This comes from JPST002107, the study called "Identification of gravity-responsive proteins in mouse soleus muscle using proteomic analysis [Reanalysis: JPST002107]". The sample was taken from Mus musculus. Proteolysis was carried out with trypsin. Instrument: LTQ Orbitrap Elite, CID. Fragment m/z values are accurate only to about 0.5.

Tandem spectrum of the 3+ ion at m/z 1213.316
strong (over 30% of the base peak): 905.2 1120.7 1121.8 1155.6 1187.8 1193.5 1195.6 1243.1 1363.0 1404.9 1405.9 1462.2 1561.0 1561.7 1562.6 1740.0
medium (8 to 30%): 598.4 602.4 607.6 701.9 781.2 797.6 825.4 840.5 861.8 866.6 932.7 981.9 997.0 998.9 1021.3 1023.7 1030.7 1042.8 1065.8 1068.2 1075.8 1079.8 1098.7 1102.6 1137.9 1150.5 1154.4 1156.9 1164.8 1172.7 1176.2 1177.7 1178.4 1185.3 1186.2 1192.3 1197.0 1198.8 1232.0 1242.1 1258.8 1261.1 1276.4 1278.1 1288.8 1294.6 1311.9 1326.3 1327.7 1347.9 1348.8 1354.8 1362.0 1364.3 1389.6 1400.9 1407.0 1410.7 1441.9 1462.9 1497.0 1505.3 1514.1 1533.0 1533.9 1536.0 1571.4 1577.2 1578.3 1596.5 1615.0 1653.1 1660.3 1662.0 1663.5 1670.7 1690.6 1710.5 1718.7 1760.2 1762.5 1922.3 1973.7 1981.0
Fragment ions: y9 (932.7) | y11 +GM (1120.7) | y13 +QV (1347.9) | y14 +G (1404.9) | y16 +GV (1561.0) | y16(2+) (781.2) | y21(2+) (1079.8) | y26(2+) (1327.7) | y27(2+) +A (1363.0) | b12 (1155.6) | b21(2+) (1068.2) | b28(2+) (1389.6) | b31(2+) +C[+57.0215]AI (1561.7) | b20-H2O(2+) (1030.7) | y8 or y25(3+) (861.8) | y13 M+1 (1348.8) | y14 M+1 (1405.9)
Proposed peptide: LIASVADDEAAVPNNK[+57.0215]ITVVGVGQVGMAC[+57.0215]AISILGK (doubtful)
Neutral mass: 3636.926 Da